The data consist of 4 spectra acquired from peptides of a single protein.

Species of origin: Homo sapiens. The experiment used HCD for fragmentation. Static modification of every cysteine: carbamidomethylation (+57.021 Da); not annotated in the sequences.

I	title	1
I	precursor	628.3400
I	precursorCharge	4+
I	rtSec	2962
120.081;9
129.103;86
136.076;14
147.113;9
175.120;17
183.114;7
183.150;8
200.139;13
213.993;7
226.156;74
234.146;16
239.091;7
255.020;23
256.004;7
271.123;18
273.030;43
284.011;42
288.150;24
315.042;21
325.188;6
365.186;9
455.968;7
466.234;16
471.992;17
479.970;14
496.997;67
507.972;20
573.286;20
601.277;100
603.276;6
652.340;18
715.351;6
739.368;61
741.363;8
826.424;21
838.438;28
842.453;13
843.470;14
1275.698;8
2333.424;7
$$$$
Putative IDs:
  MRPSEPKPSPKPLNLVSSVTMSK - good, 90%
Peak labels: 601.277 is b5; 129.103 is y1-H2O; 739.368 is y7; 838.438 is y8; 288.150 is b2; 826.424 is b7; 573.286 is a5; 271.123 is b2-NH3; 652.340 is y6; 466.234 is y4; 234.146 is y2; 147.113 is y1; 365.186 is y3; 1275.698 is y12; 325.188 is int(PLN)

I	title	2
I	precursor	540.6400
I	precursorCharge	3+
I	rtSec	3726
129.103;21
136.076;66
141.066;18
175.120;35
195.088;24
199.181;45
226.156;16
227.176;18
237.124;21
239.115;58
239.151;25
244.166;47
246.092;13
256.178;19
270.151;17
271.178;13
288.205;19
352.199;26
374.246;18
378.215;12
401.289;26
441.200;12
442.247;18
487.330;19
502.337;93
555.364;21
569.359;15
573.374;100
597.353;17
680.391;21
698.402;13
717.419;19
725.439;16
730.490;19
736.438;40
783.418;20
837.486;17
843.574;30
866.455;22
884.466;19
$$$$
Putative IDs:
  ADVRPPFTYATLIR - good, 90%
Peak labels: 573.374 is y5; 502.337 is y4; 136.076 is Imm-Y; 199.181 is int(LI-CO); 736.438 is y6; 175.120 is y1; 401.289 is y3; 866.455 is b8-H2O; 555.364 is y5-H2O; 783.418 is b7; 288.205 is y2; 256.178 is int(VR); 884.466 is b8; 717.419 is y12^2; 442.247 is b4; 227.176 is int(LI); 270.151 is b5^2; 837.486 is y7; 271.178 is y2-NH3

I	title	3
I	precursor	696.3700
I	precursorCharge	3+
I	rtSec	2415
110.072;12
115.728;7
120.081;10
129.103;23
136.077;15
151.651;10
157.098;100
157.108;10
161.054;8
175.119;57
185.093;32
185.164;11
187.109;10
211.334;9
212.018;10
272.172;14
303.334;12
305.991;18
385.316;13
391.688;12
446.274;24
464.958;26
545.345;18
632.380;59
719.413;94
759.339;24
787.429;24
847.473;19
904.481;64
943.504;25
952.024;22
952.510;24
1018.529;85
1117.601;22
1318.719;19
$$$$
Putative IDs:
  SPPITHHSIVNGQSSVLSAR - good, 90%
Peak labels: 157.098 is a2; 719.413 is y7; 1018.529 is y10; 904.481 is y9; 632.380 is y6; 175.119 is y1; 185.093 is b2; 943.504 is y18-NH3^2; 952.510 is b9-H2O; 787.429 is y15-H2O^2; 446.274 is y4; 1117.601 is y11; 952.024 is y18^2; 847.473 is y8; 545.345 is y5; 110.072 is Imm-H; 157.108 is y1-H2O; 187.109 is int(SV)

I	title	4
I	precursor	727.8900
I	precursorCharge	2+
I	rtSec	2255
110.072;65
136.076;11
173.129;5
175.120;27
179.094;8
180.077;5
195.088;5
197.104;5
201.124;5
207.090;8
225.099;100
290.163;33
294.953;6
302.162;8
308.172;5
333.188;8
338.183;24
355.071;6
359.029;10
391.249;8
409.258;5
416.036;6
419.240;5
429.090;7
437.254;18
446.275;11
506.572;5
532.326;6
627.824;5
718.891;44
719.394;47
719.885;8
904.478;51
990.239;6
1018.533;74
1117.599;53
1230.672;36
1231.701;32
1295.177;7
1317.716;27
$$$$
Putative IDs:
  HSIVNGQSSVLSAR - firm, 99%
Peak labels: 225.099 is b2; 1018.533 is y10; 110.072 is Imm-H; 1117.599 is y11; 904.478 is y9; 719.394 is y7; 718.891 is parent-H2O^2; 1230.672 is y12; 175.120 is y1; 1317.716 is y13; 338.183 is b3; 437.254 is b4; 446.275 is y4; 207.090 is b2-H2O; 333.188 is y3; 419.240 is b4-H2O; 201.124 is int(SI); 409.258 is a4; 197.104 is a2; 173.129 is int(SI-CO)

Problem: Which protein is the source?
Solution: Forkhead box protein P2 (FOXP2, O15409).

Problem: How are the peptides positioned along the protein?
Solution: SPPITHHSIVNGQSSVLSAR (308-327), HSIVNGQSSVLSAR (314-327), MRPSEPKPSPKPLNLVSSVTMSK (411-433), ADVRPPFTYATLIR (501-514).

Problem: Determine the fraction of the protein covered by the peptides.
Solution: Out of 715 residues, 57; that is 8%.